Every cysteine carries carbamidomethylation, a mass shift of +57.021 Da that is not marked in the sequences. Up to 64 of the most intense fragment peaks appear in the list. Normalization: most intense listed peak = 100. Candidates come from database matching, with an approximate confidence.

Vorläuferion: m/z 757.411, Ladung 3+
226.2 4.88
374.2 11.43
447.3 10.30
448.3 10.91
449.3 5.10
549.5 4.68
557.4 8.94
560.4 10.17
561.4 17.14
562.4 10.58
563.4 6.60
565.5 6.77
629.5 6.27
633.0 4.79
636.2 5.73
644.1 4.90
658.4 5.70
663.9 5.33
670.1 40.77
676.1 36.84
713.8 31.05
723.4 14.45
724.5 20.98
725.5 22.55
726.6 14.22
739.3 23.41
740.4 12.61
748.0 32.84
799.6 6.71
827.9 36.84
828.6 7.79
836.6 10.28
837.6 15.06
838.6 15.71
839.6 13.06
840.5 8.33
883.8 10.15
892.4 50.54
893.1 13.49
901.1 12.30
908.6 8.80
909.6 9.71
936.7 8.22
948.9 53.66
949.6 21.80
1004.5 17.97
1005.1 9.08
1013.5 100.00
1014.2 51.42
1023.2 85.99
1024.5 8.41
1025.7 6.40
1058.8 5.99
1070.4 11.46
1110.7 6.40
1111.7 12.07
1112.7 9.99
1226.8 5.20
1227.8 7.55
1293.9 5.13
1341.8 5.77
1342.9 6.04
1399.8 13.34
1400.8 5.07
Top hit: MIEIEK[Label:13C(6)15N(2)]PR[Label:13C(6)15N(4)]IETIEISEDAK[Label:13C(6)15N(2)]
Confidence: firm, 99%
Alternative assignments: nothing close
Matched intensity: 53%
Bonds covered: 12 of 18
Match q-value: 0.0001
Protein match: DNA-directed RNA polymerase subunit alpha (rpoA, A6QJ66)
Protein's organism: Staphylococcus aureus
Order not fixed by the main ion series: K6-E10, T11-E13
Assignments:
226.2 4.88 y2
374.2 11.43 b3
447.3 10.30 n/a
448.3 10.91 n/a
449.3 5.10 n/a
549.5 4.68 n/a
557.4 8.94 y5
560.4 10.17 n/a
561.4 17.14 n/a
562.4 10.58 n/a
563.4 6.60 n/a
565.5 6.77 n/a
629.5 6.27 b10++
633.0 4.79 y16+++
636.2 5.73 n/a
644.1 4.90 b16+++
658.4 5.70 n/a
663.9 5.33 n/a
670.1 40.77 y6
676.1 36.84 y17+++
713.8 31.05 y18+++
723.4 14.45 n/a
724.5 20.98 a6
725.5 22.55 n/a
726.6 14.22 n/a
739.3 23.41 n/a
740.4 12.61 n/a
748.0 32.84 n/a
799.6 6.71 n/a
827.9 36.84 y14++
828.6 7.79 n/a
836.6 10.28 n/a
837.6 15.06 n/a
838.6 15.71 n/a
839.6 13.06 n/a
840.5 8.33 n/a
883.8 10.15 n/a
892.4 50.54 y15++
893.1 13.49 n/a
901.1 12.30 b15++
908.6 8.80 n/a
909.6 9.71 n/a
936.7 8.22 n/a
948.9 53.66 y16++
949.6 21.80 n/a
1004.5 17.97 y17-H2O++
1005.1 9.08 n/a
1013.5 100.00 y9 or y17++
1014.2 51.42 n/a
1023.2 85.99 b17++
1024.5 8.41 n/a
1025.7 6.40 n/a
1058.8 5.99 b18++
1070.4 11.46 y18++
1110.7 6.40 b9-H2O
1111.7 12.07 n/a
1112.7 9.99 n/a
1226.8 5.20 n/a
1227.8 7.55 n/a
1293.9 5.13 n/a
1341.8 5.77 b11-NH3
1342.9 6.04 b11-NH3 isotope
1399.8 13.34 n/a
1400.8 5.07 n/a

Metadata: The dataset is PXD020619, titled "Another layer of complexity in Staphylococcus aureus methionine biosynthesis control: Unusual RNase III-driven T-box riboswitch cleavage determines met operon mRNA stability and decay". The sample was obtained from Staphylococcus aureus subsp. aureus str. Newman. Recorded for this sample: strain: Newman; material: cells; medium: chemically defined medium without methionine; treatment: methionine addition after methionine deprivation; dose: 10 mM methionine. enzyme=trypsin. Fragment masses are of low resolution, good to about 0.5 m/z.